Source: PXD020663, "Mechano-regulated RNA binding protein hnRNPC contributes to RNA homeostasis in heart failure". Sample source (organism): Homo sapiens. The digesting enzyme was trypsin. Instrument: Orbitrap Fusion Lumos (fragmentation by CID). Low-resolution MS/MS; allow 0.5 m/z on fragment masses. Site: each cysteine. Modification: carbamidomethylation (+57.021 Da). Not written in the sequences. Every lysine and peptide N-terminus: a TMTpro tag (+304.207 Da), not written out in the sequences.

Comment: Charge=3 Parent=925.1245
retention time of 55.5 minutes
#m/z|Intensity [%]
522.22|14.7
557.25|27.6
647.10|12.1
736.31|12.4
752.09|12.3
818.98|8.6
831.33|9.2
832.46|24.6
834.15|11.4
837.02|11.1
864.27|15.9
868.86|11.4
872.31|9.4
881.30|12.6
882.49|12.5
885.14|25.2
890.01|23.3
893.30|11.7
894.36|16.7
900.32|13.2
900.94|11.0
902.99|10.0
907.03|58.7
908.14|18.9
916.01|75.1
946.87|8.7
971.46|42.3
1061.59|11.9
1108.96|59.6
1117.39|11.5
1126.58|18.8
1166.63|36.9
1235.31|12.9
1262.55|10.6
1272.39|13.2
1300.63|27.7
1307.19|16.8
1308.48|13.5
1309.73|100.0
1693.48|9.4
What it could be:
- HDCDLLREQYEEETEAK	0.99
Calculated mass: 2772.3522 Da; Precursor mass error: -0.2 ppm; Observed mass: 2772.352 Da
What each peak is: y2 = 522.22 | b2 = 557.25 | b9(2+) = 736.31 | y4 = 752.09 | b4 = 832.46 | y5-NH3 = 864.27 | y5 = 881.30 | b12(2+) = 946.87 | y13(2+) = 971.46 | y15(2+) = 1108.96 | b15-H2O(2+) = 1117.39 | b15(2+) = 1126.58 | y16(2+) = 1166.63